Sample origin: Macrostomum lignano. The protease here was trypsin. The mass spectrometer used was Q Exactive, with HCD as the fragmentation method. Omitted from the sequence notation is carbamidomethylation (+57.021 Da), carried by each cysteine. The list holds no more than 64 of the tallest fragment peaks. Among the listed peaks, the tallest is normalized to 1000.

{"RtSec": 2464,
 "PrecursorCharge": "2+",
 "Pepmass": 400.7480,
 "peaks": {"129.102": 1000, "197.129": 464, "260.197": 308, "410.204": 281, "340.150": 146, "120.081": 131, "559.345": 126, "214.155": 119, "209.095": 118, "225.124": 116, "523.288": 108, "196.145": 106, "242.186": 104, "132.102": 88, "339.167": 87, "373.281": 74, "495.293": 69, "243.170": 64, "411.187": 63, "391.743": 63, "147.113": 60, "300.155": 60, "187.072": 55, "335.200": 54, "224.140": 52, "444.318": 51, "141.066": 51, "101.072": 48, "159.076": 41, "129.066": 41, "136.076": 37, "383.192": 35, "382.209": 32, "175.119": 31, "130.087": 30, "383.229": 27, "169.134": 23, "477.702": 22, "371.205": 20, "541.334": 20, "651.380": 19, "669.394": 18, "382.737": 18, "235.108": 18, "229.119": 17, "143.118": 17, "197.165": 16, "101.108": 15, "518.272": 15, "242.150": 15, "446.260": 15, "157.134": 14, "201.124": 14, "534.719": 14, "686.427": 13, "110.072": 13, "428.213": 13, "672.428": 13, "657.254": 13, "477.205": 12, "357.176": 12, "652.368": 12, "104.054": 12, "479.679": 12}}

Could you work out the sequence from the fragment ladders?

Given a precursor m/z of 400.7480 and a charge of 2+, the neutral mass equals 799.481 Da.

y ions: C-terminus first, starting mass water plus a proton (19.018):
y1 132.102: +113.084 = L/I
y2 260.197: +128.095 = K
y3 373.281: +113.084 = L/I
y4 444.318: +71.037 = A
y5 559.345: +115.027 = D
y6 672.428: +113.083 = L/I
Last y ion to whole peptide (MH+): 128.06 = Q

The b series goes from the N-terminus, and its starting value is a proton (1.007):
b2 242.150: +241.143 = possibly L/I + Q (order not shown)
b3 357.176: +115.026 = D
b4 428.213: +71.037 = A
b6 669.394: +241.181 = possibly K + L/I (order not shown)
The whole peptide (MH+ - H2O) lies 113.08 above the last b ion, matching L/I

Result: QLDALKL, 799.480 Da (calculated). Caveat: nothing in these steps tells L from I.

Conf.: 99%
Labelled peaks: 260.197: y2, 410.204: b4-H2O, 340.150: b3-NH3, 559.345: y5, 214.155: a2, 225.124: b2-NH3, 523.288: b5-H2O, 242.186: y2-H2O, 132.102: y1, 339.167: b3-H2O, 373.281: y3, 243.170: y2-NH3, 411.187: b4-NH3, 391.743: prec-H2O^2, 300.155: int LDA, 187.072: int DA, 335.200: b6^2, 224.140: b2-H2O, 444.318: y4, 101.072: a1, 159.076: int DA-CO, 541.334: y5-H2O, 651.380: b6-H2O, 669.394: b6, 229.119: int LD, 101.108: Imm-K, 242.150: b2, 201.124: int LD-CO, 428.213: b4, 672.428: y6, 357.176: b3, 652.368: b6-NH3